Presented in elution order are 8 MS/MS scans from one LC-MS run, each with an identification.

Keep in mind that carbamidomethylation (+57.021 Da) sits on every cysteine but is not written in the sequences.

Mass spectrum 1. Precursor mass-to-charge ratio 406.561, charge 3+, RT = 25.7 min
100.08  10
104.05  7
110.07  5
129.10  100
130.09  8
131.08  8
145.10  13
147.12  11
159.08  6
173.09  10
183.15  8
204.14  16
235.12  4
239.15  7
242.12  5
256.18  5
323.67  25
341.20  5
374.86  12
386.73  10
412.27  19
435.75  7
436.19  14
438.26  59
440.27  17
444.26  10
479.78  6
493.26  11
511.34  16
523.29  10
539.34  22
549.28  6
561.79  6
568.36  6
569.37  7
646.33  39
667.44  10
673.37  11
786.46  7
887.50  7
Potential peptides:
1) ATSATLTRPDGK | 0.99
Mods: none
Molecular formula: C50H88N16O19
Peak identities:
100.08  10 ?
104.05  7 ?
110.07  5 ?
129.10  100 y1-H2O
130.09  8 y1-NH3
131.08  8 ?
145.10  13 a2
147.12  11 y1
159.08  6 ?
173.09  10 b2
183.15  8 ?
204.14  16 y2
235.12  4 ?
239.15  7 ?
242.12  5 b3-H2O
256.18  5 ?
323.67  25 ?
341.20  5 ?
374.86  12 ?
386.73  10 ?
412.27  19 ?
435.75  7 y8-NH3(2+)
436.19  14 ?
438.26  59 ?
440.27  17 ?
444.26  10 y8(2+)
479.78  6 y9(2+)
493.26  11 ?
511.34  16 ?
523.29  10 y10(2+)
539.34  22 ?
549.28  6 ?
561.79  6 ?
568.36  6 ?
569.37  7 ?
646.33  39 ?
667.44  10 ?
673.37  11 y6
786.46  7 y7
887.50  7 y8

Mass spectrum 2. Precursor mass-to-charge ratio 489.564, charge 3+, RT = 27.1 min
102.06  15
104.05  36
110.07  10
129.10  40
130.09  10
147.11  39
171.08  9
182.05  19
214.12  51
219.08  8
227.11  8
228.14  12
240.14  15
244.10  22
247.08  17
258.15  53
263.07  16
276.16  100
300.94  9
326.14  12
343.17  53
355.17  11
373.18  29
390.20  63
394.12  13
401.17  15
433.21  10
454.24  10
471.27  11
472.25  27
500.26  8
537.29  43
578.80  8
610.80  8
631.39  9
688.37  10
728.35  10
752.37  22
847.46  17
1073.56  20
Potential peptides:
1) MDM(+15.99)PESEENLKK | 0.85
2) M(+15.99)DMPESEENLKK | 0.05
Localization is not certain.
Mods: oxidation on M3
Molecular formula: C59H99N15O24S2
Species: Carnobacterium divergens
Peak identities under the best match:
102.06  15 imm(E)
104.05  36 imm(M)
110.07  10 ?
129.10  40 y1-H2O
130.09  10 y1-NH3
147.11  39 y1
171.08  9 ?
182.05  19 ?
214.12  51 ?
219.08  8 a2
227.11  8 ?
228.14  12 ?
240.14  15 ?
244.10  22 ?
247.08  17 b2
258.15  53 ?
263.07  16 ?
276.16  100 ?
300.94  9 ?
326.14  12 ?
343.17  53 ?
355.17  11 ?
373.18  29 ?
390.20  63 ?
394.12  13 b3
401.17  15 ?
433.21  10 ?
454.24  10 ?
471.27  11 ?
472.25  27 ?
500.26  8 ?
537.29  43 y9(2+)
578.80  8 y10-CH4SO(2+)
610.80  8 y10(2+)
631.39  9 y5
688.37  10 ?
728.35  10 ?
752.37  22 ?
847.46  17 y7
1073.56  20 y9

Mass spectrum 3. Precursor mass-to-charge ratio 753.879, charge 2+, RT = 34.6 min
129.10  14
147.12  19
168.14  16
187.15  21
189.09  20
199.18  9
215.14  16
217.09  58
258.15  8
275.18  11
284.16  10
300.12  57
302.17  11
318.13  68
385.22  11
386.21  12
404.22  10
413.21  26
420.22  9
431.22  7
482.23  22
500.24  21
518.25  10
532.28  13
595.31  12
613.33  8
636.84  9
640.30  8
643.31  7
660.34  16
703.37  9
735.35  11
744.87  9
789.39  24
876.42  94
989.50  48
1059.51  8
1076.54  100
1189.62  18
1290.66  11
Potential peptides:
1) SETLSLSEQQEQK | 0.99
Mods: none
Molecular formula: C61H103N17O27
Species: Carnobacterium divergens
Peak identities:
129.10  14 y1-H2O
147.12  19 y1
168.14  16 ?
187.15  21 internal-TL-CO
189.09  20 a2
199.18  9 ?
215.14  16 internal-TL
217.09  58 b2
258.15  8 y2-NH3
275.18  11 y2
284.16  10 internal-TLS-H2O
300.12  57 b3-H2O
302.17  11 internal-TLS
318.13  68 b3
385.22  11 ?
386.21  12 y3-H2O
404.22  10 y3
413.21  26 b4-H2O
420.22  9 ?
431.22  7 b4
482.23  22 ?
500.24  21 b5-H2O
518.25  10 b5
532.28  13 y4
595.31  12 y10(2+)
613.33  8 b6-H2O
636.84  9 y11-H2O(2+)
640.30  8 ?
643.31  7 y5-NH3
660.34  16 y5
703.37  9 ?
735.35  11 ?
744.87  9 parent-H2O(2+)
789.39  24 y6
876.42  94 y7
989.50  48 y8
1059.51  8 y9-NH3
1076.54  100 y9
1189.62  18 y10
1290.66  11 y11

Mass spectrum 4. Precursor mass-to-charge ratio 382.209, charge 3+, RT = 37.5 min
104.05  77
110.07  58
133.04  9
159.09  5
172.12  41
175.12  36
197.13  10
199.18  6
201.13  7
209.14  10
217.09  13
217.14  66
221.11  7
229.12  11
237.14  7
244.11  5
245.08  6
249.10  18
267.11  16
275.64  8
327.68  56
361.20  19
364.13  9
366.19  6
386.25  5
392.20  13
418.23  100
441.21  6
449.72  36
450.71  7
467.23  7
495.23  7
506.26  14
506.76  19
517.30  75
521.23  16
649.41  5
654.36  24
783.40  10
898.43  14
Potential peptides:
1) DEEIRDVIR | 0.90
Mods: none
Molecular formula: C47H81N15O18
Peak identities:
104.05  77 ?
110.07  58 ?
133.04  9 ?
159.09  5 ?
172.12  41 ?
175.12  36 y1
197.13  10 ?
199.18  6 ?
201.13  7 ?
209.14  10 ?
217.09  13 a2
217.14  66 ?
221.11  7 ?
229.12  11 ?
237.14  7 ?
244.11  5 ?
245.08  6 b2
249.10  18 ?
267.11  16 ?
275.64  8 ?
327.68  56 ?
361.20  19 ?
364.13  9 ?
366.19  6 ?
386.25  5 y6(2+)
392.20  13 ?
418.23  100 ?
441.21  6 ?
449.72  36 ?
450.71  7 ?
467.23  7 ?
495.23  7 ?
506.26  14 ?
506.76  19 ?
517.30  75 ?
521.23  16 ?
649.41  5 ?
654.36  24 ?
783.40  10 ?
898.43  14 ?

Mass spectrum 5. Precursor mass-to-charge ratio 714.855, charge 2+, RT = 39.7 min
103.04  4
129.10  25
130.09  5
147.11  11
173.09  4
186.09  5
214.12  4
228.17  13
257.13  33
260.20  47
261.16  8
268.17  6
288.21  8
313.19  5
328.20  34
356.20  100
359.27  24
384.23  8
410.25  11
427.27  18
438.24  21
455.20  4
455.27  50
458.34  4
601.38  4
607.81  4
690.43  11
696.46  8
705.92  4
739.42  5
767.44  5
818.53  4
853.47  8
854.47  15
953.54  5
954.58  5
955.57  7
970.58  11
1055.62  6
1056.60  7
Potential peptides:
1) VDDHDMAGLTLNK | 0.90
Mods: none
Molecular formula: C59H97N17O22S
Species: Carnobacterium divergens
Peak identities:
103.04  4 ?
129.10  25 ?
130.09  5 y1-NH3
147.11  11 y1
173.09  4 ?
186.09  5 ?
214.12  4 ?
228.17  13 ?
257.13  33 ?
260.20  47 ?
261.16  8 y2
268.17  6 ?
288.21  8 ?
313.19  5 ?
328.20  34 ?
356.20  100 ?
359.27  24 ?
384.23  8 ?
410.25  11 ?
427.27  18 ?
438.24  21 ?
455.20  4 ?
455.27  50 ?
458.34  4 ?
601.38  4 ?
607.81  4 y11(2+)
690.43  11 ?
696.46  8 ?
705.92  4 ?
739.42  5 ?
767.44  5 ?
818.53  4 ?
853.47  8 ?
854.47  15 ?
953.54  5 ?
954.58  5 ?
955.57  7 ?
970.58  11 ?
1055.62  6 ?
1056.60  7 ?

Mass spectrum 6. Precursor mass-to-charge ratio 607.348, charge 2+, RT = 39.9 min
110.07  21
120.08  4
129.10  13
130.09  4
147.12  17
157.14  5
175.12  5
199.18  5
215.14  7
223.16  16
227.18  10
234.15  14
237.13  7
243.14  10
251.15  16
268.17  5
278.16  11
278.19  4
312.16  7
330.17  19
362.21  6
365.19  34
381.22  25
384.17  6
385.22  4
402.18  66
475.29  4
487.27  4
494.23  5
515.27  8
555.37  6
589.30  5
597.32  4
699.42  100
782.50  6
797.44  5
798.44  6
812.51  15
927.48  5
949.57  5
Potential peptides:
1) TYHIPVTINR | 0.90
Mods: none
Molecular formula: C55H88N16O15
Species: Carnobacterium divergens
Peak identities:
110.07  21 imm(H)
120.08  4 ?
129.10  13 ?
130.09  4 ?
147.12  17 ?
157.14  5 ?
175.12  5 y1
199.18  5 ?
215.14  7 internal-TI
223.16  16 internal-HI-CO
227.18  10 ?
234.15  14 ?
237.13  7 a2
243.14  10 ?
251.15  16 internal-HI
268.17  5 ?
278.16  11 ?
278.19  4 ?
312.16  7 ?
330.17  19 ?
362.21  6 ?
365.19  34 ?
381.22  25 ?
384.17  6 b3-H2O
385.22  4 ?
402.18  66 b3
475.29  4 y8(2+)
487.27  4 a4
494.23  5 ?
515.27  8 b4
555.37  6 ?
589.30  5 ?
597.32  4 ?
699.42  100 y6
782.50  6 ?
797.44  5 ?
798.44  6 ?
812.51  15 y7
927.48  5 ?
949.57  5 y8

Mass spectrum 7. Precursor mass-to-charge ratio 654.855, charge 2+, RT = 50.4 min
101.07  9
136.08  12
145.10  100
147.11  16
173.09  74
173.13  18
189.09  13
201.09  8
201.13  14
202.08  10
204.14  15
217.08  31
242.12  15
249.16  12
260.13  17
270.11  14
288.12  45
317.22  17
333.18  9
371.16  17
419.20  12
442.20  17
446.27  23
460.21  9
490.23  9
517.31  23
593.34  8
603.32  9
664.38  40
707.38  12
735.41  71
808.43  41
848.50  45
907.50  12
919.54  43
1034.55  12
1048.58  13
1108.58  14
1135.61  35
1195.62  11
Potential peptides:
1) LSSNVTNFLEGK | 0.99
Mods: none
Molecular formula: C57H93N15O20
Species: Carnobacterium divergens
Peak identities:
101.07  9 ?
136.08  12 ?
145.10  100 ?
147.11  16 y1
173.09  74 ?
173.13  18 a2
189.09  13 ?
201.09  8 ?
201.13  14 b2
202.08  10 ?
204.14  15 y2
217.08  31 ?
242.12  15 ?
249.16  12 ?
260.13  17 ?
270.11  14 ?
288.12  45 ?
317.22  17 ?
333.18  9 y3
371.16  17 ?
419.20  12 ?
442.20  17 ?
446.27  23 y4
460.21  9 ?
490.23  9 ?
517.31  23 ?
593.34  8 y5
603.32  9 ?
664.38  40 ?
707.38  12 y6
735.41  71 ?
808.43  41 y7
848.50  45 ?
907.50  12 y8
919.54  43 ?
1034.55  12 ?
1048.58  13 ?
1108.58  14 y10
1135.61  35 ?
1195.62  11 y11
Likely interfering peptide: TASEALAFAEAVK, charge 2, m/z 654.35; its peaks: b2 173.09, b3 260.13, y3 317.22, b5 460.21, y5 517.31, y6 664.38, y7 735.41, y8 848.50, y9 919.54, y10 1048.58, y11 1135.61

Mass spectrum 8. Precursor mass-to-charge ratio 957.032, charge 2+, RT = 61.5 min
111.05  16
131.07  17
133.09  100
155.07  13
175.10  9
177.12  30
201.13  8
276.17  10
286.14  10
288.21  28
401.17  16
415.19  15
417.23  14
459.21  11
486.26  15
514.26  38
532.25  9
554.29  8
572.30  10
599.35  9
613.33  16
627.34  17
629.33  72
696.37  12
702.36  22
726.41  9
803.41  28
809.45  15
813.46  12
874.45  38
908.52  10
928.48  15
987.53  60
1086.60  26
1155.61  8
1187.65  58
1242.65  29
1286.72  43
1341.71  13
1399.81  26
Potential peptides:
1) LGDEVIVTVIATGIDNQR | 0.99
Mods: none
Molecular formula: C82H141N23O29
Species: Carnobacterium divergens
Peak identities:
111.05  16 ?
131.07  17 ?
133.09  100 ?
155.07  13 ?
175.10  9 ?
177.12  30 ?
201.13  8 internal-VT
276.17  10 ?
286.14  10 b3
288.21  28 ?
401.17  16 internal-GDEV
415.19  15 b4
417.23  14 y3
459.21  11 ?
486.26  15 a5
514.26  38 b5
532.25  9 y4
554.29  8 ?
572.30  10 ?
599.35  9 a6
613.33  16 ?
627.34  17 b6
629.33  72 ?
696.37  12 ?
702.36  22 y6
726.41  9 b7
803.41  28 y7
809.45  15 b8-H2O
813.46  12 ?
874.45  38 y8
908.52  10 b9-H2O
928.48  15 ?
987.53  60 y9
1086.60  26 y10
1155.61  8 ?
1187.65  58 y11
1242.65  29 ?
1286.72  43 y12
1341.71  13 ?
1399.81  26 y13

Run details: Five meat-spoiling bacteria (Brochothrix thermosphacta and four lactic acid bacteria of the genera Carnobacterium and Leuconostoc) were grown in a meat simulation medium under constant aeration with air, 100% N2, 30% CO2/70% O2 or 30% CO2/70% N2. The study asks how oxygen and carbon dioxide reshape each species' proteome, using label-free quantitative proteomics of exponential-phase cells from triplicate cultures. Experimental condition: material: bacterial cells; medium: meat simulation medium; time: exponential growth phase. enzyme=trypsin. Instrument: Q Exactive HF-X; fragmentation: HCD.